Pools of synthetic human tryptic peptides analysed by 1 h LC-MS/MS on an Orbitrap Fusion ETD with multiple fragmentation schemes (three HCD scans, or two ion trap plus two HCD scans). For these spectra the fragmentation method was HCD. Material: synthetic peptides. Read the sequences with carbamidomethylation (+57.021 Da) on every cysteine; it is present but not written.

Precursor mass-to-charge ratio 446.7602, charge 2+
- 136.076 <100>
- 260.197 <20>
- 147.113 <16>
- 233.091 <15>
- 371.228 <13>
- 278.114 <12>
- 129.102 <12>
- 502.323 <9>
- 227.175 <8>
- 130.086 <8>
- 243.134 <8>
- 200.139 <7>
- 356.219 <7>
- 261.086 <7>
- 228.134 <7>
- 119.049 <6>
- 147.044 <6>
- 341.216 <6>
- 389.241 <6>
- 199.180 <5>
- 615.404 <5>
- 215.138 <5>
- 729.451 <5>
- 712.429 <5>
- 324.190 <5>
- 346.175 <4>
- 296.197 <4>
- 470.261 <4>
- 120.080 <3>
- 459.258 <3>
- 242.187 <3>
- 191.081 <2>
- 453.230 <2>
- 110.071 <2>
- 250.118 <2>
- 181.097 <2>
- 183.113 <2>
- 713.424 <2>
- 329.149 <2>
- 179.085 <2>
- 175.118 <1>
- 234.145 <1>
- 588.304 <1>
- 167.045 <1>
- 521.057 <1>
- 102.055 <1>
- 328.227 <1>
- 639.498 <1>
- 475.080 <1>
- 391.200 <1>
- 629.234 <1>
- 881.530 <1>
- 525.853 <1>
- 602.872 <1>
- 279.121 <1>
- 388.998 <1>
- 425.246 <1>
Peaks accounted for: 147.113 -> y1 +K, 260.197 -> y2 +L, 389.241 -> y3 +E, 502.323 -> y4 +L, 615.404 -> y5 +L, 729.451 -> y6 +N, 278.114 -> b2 +YN, 391.200 -> b3 +L, 129.102 -> y1-H2O, 130.086 -> y1-NH3, 242.187 -> y2-H2O, 371.228 -> y3-H2O, 712.429 -> y6-NH3, 261.086 -> b2-NH3, 250.118 -> a2, 199.180 -> LL-CO internal, 200.139 -> NL-CO internal, 215.138 -> LE-CO internal, 227.175 -> LL internal, 228.134 -> NL internal, 243.134 -> LE internal, 341.216 -> NLL internal, 356.219 -> LLE internal, 470.261 -> NLLE internal, 102.055 -> E immonium, 136.076 -> Y immonium
Candidates: {"YNLLELK": 0.99}
Mods: none | Molecular formula: C42H69N9O12 | Error: -0.8 ppm | Stretches of unproven order: none